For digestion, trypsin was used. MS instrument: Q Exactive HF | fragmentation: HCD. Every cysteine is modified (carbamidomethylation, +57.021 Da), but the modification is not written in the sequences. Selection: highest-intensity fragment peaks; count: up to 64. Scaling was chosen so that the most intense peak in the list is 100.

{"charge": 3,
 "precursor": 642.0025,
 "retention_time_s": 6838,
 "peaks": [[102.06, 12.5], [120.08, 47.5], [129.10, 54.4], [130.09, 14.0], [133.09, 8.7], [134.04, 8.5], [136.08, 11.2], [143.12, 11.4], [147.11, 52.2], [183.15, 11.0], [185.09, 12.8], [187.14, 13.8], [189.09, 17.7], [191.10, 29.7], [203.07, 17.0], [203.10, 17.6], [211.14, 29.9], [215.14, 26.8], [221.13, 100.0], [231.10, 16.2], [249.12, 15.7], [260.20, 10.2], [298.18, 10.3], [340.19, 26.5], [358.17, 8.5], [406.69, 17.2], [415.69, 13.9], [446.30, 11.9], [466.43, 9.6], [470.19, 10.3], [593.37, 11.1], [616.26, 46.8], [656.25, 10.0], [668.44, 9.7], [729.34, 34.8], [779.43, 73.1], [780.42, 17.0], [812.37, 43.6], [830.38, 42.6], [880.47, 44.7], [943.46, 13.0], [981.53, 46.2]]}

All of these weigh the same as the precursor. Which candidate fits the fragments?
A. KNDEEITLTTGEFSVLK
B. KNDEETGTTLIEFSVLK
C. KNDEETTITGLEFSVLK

A, sequence KNDEEITLTTGEFSVLK.

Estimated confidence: 99%
Fragment assignments: y1 = 147.11 | y2 = 260.20 | y4 = 446.30 | y5 = 593.37 | y7 = 779.43 | y8 = 880.47 | y9 = 981.53 | b3 = 358.17 | b5 = 616.26 | b6 = 729.34 | b7 = 830.38 | b7^2 = 415.69 | b8 = 943.46 | y1-H2O = 129.10 | y1-NH3 = 130.09 | y4-NH3^2 = 215.14 | b4-NH3 = 470.19 | b7-H2O = 812.37 | b7-H2O^2 = 406.69 | internal TT-H2O = 185.09 | internal TT = 203.10 | immonium E = 102.06 | immonium F = 120.08